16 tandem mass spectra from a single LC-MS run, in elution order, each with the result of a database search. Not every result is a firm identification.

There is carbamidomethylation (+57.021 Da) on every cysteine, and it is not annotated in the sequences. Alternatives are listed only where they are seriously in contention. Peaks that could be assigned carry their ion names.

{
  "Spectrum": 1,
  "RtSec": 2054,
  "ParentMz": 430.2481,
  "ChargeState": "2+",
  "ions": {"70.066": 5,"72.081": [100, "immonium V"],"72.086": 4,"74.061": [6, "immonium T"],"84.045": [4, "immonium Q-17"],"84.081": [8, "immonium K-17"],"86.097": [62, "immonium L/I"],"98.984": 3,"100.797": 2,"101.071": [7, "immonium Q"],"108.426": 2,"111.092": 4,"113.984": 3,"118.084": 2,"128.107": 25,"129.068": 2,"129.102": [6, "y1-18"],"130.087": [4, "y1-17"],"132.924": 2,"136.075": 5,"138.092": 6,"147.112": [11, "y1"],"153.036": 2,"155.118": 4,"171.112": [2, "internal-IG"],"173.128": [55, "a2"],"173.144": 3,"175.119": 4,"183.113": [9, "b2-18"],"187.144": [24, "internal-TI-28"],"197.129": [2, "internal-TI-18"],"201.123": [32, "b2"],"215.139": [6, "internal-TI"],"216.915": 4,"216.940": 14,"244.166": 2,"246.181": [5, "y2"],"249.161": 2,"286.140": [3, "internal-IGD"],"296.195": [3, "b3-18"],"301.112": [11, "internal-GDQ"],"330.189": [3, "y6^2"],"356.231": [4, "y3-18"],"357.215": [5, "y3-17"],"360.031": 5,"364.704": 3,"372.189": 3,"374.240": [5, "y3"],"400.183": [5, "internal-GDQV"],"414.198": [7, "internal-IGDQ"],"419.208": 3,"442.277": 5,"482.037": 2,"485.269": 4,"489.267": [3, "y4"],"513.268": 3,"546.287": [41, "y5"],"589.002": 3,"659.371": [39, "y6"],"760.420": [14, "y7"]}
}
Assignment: VTIGDQVK
How sure: 0.99
Theoretical neutral mass: 858.4811 Da
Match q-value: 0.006

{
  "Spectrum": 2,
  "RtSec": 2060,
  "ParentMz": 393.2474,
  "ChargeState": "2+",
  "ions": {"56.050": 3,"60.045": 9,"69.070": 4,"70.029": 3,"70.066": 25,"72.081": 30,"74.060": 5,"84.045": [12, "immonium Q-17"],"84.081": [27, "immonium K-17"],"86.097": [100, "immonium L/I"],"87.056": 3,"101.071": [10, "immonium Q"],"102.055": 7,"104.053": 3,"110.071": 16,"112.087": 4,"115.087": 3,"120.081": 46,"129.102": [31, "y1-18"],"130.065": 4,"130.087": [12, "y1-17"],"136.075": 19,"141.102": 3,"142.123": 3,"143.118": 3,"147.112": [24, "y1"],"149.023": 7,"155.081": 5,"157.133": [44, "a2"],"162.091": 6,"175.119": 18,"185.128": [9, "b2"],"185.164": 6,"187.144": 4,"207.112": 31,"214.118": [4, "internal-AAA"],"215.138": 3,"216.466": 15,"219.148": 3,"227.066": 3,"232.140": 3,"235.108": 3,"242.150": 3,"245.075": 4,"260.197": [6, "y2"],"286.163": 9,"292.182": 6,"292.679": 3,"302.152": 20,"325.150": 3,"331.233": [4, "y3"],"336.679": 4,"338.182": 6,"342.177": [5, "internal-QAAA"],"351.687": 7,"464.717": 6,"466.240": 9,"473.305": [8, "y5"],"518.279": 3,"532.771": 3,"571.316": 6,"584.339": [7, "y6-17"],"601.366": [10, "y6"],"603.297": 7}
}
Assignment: ALQAAAIK
How sure: 0.80
Lower-ranked matches: something unlisted 0.20

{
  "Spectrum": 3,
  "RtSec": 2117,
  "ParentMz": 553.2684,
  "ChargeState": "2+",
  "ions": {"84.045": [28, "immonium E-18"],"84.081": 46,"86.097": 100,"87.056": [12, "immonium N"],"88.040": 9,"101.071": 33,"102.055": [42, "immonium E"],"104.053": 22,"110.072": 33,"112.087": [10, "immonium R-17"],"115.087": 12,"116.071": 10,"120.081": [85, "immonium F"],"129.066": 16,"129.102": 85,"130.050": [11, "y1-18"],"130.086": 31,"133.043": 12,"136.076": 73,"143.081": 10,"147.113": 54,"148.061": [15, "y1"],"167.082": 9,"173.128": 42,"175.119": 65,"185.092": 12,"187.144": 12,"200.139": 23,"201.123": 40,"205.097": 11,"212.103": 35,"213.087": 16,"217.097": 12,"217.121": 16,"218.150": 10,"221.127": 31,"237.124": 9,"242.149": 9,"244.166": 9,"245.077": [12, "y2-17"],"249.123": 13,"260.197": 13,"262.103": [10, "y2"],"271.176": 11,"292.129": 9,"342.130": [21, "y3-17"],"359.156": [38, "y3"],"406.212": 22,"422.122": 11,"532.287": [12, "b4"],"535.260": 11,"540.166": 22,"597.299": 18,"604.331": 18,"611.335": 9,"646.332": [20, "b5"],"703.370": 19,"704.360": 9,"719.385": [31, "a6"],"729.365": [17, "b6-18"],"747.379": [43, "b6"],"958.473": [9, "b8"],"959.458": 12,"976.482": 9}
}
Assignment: FRVENTPNE
How sure: 0.85
Lower-ranked matches: something unlisted 0.15
Theoretical neutral mass: 1104.5200 Da
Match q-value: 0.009

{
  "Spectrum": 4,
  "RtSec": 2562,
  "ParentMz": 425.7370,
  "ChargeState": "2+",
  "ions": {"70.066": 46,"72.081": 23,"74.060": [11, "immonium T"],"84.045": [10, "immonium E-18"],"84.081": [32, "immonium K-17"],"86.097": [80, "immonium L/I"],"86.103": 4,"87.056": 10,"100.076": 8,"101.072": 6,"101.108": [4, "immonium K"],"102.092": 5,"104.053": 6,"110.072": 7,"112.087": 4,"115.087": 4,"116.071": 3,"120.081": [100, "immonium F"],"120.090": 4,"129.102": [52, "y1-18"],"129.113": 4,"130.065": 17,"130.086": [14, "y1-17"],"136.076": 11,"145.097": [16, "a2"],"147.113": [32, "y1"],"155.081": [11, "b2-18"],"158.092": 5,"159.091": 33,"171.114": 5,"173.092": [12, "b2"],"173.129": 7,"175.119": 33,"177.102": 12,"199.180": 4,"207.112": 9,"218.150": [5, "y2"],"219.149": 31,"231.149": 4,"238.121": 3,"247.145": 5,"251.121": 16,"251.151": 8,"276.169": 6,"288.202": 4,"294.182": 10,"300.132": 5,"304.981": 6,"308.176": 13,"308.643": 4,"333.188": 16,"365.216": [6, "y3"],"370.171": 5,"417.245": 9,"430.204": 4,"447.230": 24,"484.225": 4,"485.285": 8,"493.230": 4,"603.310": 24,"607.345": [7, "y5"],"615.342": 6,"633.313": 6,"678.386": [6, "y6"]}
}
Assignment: ATAIEFAK
How sure: 0.80
Lower-ranked matches: something unlisted 0.20

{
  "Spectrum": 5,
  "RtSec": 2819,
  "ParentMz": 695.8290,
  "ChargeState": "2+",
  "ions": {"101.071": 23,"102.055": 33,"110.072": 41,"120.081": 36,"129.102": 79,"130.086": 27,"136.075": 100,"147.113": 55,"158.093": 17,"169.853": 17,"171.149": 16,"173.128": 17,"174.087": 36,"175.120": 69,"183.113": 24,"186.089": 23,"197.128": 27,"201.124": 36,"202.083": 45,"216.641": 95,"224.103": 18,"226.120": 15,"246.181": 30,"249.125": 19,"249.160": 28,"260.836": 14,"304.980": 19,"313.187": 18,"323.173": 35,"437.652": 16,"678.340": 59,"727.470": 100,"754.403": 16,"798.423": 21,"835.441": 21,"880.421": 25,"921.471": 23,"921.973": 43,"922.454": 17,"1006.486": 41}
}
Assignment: no confident match

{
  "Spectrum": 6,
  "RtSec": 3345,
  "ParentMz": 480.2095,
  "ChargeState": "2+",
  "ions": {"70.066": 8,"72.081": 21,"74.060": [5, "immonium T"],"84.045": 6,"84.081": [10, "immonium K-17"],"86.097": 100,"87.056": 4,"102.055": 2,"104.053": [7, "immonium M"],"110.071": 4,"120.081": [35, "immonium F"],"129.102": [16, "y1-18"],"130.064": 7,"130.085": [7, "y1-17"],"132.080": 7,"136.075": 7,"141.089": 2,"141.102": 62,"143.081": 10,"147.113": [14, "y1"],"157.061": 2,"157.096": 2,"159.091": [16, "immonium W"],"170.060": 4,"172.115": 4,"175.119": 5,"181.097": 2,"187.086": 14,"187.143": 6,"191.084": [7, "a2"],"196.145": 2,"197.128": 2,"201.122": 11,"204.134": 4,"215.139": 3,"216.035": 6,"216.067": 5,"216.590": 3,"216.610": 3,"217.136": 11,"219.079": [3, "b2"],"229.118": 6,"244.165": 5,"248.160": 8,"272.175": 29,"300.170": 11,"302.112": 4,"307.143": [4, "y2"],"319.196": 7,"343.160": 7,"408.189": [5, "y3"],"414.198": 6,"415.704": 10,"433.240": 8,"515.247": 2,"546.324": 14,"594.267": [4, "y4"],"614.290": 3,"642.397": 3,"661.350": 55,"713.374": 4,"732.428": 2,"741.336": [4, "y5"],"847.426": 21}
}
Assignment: SMFWTCK
How sure: 0.80
Lower-ranked matches: something unlisted 0.20

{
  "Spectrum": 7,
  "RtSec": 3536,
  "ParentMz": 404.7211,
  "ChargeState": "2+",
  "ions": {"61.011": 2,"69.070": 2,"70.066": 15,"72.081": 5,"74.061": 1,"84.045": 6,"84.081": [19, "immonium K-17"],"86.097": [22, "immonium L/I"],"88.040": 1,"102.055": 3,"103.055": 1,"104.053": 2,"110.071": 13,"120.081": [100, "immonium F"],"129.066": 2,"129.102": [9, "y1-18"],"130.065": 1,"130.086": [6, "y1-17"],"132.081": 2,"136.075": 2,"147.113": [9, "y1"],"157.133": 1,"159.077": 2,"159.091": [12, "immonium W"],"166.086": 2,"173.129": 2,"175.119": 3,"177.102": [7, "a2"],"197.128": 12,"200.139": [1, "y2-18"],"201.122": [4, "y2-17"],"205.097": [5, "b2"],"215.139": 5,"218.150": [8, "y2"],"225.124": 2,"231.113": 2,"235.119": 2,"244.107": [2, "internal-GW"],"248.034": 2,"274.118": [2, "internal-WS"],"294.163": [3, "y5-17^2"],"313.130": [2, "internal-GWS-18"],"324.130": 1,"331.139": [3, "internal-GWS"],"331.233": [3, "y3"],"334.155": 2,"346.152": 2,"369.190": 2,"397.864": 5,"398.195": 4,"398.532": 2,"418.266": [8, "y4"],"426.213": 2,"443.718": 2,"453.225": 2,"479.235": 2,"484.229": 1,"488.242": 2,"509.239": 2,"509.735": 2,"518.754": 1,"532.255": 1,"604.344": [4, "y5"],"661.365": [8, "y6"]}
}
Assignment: FGWSLAK
How sure: 0.98
Theoretical neutral mass: 807.4279 Da
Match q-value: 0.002

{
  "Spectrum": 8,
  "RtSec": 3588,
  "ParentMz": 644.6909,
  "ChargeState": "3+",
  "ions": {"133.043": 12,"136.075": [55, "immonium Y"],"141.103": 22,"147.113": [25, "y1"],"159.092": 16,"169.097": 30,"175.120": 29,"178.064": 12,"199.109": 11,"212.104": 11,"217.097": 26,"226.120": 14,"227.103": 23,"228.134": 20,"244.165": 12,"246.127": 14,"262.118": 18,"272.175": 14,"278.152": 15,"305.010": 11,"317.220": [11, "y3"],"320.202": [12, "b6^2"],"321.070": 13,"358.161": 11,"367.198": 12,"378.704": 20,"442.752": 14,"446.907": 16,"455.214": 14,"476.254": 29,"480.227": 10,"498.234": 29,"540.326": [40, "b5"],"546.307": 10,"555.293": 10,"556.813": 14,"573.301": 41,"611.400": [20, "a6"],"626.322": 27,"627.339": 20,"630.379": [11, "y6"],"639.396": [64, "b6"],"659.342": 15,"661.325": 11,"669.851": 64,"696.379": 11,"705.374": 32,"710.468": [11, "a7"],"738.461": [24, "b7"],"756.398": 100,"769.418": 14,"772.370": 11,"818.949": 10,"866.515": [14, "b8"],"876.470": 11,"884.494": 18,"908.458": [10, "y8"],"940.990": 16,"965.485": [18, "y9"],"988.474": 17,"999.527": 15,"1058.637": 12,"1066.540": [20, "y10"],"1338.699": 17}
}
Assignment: RQGVVVVQTGDYDVVAVK
How sure: 0.99
Theoretical neutral mass: 1931.0476 Da
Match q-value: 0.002

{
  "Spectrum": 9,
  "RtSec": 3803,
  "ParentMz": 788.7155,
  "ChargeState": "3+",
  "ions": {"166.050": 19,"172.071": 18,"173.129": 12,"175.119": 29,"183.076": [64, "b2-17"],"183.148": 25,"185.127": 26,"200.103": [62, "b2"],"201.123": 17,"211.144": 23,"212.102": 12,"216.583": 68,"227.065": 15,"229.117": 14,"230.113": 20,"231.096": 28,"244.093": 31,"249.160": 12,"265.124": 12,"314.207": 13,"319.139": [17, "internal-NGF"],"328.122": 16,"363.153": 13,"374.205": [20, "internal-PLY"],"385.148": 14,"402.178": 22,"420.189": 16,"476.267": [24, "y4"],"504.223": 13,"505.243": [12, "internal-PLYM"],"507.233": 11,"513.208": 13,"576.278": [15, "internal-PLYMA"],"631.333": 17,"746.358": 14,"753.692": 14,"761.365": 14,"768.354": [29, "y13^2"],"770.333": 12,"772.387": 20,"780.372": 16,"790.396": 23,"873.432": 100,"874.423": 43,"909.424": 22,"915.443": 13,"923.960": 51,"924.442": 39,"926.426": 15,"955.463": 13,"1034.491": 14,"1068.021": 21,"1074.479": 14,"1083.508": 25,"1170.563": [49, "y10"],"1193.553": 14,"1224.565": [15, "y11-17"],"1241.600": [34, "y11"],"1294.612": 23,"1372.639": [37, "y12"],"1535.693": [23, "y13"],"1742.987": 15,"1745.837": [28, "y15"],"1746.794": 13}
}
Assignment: AQNGFTPLYMASQENHVETVK
How sure: 0.90
Theoretical neutral mass: 2363.1216 Da
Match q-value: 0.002

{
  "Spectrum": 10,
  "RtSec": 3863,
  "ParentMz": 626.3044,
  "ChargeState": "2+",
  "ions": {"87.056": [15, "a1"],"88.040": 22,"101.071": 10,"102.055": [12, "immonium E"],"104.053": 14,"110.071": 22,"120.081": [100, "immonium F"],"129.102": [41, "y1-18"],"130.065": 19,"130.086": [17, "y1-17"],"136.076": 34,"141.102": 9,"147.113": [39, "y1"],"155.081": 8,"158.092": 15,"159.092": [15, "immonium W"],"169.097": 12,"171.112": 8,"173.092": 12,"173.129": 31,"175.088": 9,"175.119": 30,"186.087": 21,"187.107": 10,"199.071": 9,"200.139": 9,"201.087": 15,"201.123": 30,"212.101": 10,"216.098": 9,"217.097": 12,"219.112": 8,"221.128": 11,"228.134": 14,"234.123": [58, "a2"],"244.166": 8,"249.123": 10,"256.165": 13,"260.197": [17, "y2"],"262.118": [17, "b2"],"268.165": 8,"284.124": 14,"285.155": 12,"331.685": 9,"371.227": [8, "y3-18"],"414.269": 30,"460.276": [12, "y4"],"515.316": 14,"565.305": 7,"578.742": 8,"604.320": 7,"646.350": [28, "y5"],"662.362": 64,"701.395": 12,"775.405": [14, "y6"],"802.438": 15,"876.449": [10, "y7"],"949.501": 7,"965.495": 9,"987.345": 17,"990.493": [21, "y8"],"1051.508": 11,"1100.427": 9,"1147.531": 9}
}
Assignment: NFNTEWAELK
How sure: 0.99
Theoretical neutral mass: 1250.5932 Da
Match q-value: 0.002

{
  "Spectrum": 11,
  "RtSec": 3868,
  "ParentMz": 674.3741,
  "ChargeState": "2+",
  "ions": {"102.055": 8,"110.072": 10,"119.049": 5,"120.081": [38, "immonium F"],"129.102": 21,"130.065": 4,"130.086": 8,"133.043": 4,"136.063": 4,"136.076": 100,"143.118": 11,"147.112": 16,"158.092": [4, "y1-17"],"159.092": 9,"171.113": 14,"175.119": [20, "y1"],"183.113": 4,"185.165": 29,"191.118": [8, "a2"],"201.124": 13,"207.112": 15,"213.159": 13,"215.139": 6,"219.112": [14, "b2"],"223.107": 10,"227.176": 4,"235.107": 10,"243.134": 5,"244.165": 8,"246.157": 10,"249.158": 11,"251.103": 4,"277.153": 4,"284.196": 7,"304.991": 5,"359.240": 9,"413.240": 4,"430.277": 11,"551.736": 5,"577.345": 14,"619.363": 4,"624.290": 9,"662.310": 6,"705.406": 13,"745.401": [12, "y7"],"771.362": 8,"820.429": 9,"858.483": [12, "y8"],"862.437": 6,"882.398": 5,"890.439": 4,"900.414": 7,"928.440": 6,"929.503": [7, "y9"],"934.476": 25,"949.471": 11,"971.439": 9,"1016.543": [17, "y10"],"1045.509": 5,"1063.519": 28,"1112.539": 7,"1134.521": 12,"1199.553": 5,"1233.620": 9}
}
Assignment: AFISALANGNTIR
How sure: 0.90
Theoretical neutral mass: 1346.7306 Da
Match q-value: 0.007
Probable co-eluting peptide: LGIENDQFALAR/2 at m/z 673.86, with b2 171.11, y2 246.16, b3 284.20, y3 359.24, b4 413.24, y4 430.28, y5 577.35, y6 705.41, y7 820.43, y8 934.48, y9 1063.52, y11 1233.62

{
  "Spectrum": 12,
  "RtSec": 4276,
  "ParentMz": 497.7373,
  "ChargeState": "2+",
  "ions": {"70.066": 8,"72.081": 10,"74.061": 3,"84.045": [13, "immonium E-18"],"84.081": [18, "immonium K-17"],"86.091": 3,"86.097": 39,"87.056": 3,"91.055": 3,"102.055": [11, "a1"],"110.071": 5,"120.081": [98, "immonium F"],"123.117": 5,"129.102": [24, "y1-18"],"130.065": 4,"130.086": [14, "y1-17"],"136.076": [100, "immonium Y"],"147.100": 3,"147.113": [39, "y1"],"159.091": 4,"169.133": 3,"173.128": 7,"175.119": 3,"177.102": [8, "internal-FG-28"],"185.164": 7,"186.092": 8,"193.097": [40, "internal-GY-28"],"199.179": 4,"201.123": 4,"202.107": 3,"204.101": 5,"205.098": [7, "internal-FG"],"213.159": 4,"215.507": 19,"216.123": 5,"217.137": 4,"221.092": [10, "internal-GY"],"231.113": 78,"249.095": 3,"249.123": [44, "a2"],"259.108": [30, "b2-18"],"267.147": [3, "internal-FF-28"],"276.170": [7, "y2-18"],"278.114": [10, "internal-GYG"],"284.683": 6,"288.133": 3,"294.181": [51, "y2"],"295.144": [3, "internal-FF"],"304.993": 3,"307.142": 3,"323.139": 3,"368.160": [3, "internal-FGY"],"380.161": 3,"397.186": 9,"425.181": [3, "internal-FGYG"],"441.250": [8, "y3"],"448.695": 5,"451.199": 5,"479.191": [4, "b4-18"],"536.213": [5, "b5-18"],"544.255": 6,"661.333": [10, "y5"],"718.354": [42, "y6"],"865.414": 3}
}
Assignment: EFGYGFFK
How sure: 0.95
Theoretical neutral mass: 993.4596 Da
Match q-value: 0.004

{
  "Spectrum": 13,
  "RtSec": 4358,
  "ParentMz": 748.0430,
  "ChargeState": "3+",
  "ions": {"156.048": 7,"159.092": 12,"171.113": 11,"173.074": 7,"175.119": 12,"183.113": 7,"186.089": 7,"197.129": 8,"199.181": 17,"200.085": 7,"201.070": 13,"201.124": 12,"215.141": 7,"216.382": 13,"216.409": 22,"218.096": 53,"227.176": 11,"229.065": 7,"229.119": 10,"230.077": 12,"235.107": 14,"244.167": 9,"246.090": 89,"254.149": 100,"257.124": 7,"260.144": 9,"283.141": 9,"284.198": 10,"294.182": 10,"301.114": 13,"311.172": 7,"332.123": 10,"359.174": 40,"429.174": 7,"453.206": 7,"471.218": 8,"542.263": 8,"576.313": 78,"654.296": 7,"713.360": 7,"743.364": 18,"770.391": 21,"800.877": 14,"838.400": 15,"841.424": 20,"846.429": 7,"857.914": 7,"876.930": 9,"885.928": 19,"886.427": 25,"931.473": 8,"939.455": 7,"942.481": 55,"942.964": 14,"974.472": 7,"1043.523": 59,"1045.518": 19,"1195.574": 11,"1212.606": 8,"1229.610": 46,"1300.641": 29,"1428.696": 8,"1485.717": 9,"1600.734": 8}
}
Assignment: not identified

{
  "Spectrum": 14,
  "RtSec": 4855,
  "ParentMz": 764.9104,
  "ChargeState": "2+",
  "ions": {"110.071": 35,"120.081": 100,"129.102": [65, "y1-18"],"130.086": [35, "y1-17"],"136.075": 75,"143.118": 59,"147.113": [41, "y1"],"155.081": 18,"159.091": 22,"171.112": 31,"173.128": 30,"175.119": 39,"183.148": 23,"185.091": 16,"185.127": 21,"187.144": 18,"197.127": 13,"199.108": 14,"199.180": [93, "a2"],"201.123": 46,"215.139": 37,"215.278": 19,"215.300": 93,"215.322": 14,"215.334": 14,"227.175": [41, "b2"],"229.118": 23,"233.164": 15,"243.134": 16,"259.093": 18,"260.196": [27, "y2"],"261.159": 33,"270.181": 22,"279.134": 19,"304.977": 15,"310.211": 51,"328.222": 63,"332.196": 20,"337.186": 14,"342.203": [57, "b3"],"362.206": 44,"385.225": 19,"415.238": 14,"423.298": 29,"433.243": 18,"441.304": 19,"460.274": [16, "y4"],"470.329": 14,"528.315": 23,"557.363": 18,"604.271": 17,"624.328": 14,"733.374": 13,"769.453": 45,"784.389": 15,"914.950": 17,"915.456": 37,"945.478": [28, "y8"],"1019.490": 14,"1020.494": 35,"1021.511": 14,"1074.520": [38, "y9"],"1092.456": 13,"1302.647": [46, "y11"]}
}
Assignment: ILDLEEDLQAEIK
How sure: 0.95
Theoretical neutral mass: 1527.8032 Da
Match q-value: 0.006

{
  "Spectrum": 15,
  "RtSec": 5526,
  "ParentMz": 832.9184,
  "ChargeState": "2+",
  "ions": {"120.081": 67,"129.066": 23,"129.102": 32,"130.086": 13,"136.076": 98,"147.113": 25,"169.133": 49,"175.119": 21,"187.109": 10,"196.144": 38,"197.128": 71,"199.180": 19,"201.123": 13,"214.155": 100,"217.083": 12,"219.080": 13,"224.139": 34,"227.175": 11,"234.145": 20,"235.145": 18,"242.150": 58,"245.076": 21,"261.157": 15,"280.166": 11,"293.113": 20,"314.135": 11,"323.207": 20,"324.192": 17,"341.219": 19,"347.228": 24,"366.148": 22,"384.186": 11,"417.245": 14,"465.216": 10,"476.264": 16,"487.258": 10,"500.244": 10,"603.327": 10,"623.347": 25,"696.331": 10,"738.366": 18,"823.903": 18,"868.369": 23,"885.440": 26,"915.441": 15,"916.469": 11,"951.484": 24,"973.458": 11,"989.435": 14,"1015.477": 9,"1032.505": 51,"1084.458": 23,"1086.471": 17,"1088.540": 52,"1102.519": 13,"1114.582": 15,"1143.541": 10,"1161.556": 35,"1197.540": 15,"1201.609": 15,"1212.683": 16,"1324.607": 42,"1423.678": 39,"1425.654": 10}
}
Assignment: unknown

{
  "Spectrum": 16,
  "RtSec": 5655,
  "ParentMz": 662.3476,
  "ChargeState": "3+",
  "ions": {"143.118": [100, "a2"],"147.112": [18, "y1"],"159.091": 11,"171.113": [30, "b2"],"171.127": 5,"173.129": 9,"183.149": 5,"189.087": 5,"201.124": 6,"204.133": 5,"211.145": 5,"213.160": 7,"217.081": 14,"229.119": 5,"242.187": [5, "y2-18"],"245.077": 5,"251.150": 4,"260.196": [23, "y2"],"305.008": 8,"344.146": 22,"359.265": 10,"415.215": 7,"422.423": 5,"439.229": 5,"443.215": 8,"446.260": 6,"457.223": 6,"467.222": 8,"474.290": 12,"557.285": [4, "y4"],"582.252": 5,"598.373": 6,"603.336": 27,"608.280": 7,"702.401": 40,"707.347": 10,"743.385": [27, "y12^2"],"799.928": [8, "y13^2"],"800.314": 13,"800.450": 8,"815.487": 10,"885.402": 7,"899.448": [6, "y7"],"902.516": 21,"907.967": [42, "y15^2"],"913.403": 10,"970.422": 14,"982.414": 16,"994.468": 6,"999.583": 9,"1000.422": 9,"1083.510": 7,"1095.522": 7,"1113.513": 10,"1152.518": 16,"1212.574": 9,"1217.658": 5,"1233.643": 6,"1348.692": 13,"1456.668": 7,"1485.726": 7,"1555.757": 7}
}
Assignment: AVSELSRPVFNDICHLK
How sure: 0.90
Theoretical neutral mass: 1984.0200 Da
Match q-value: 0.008

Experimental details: Protein cleavage by trypsin. Peptides were fragmented with HCD and the spectra were recorded on Q Exactive HF-X.